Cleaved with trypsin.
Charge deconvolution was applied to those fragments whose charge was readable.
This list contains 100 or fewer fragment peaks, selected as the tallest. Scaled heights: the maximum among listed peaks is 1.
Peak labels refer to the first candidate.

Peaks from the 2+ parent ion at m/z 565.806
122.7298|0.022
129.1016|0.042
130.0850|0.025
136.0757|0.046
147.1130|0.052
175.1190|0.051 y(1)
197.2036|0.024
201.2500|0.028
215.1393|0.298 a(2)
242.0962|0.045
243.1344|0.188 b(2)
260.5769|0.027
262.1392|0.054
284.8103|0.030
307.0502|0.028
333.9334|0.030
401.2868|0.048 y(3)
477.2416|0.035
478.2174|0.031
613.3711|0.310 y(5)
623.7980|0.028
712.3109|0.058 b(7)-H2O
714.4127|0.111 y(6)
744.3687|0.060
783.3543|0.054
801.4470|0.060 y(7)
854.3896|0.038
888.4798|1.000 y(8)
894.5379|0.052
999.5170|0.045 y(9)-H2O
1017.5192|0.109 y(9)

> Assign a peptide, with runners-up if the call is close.
1. LESSTPDLLR: 99%

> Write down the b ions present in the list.
b2.

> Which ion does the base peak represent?
The ion y(8) gives the peak at m/z 888.4798; it corresponds to the last 8 residues (SSTPDLLR), charge 1+.

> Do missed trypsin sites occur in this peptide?
Zero missed sites.

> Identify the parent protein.
Klarsicht protein isoform X1 (LOC118278077, A0A9R0ERB2, Spodoptera frugiperda), residues 548 to 557 (other genes whose proteins hold it: 2).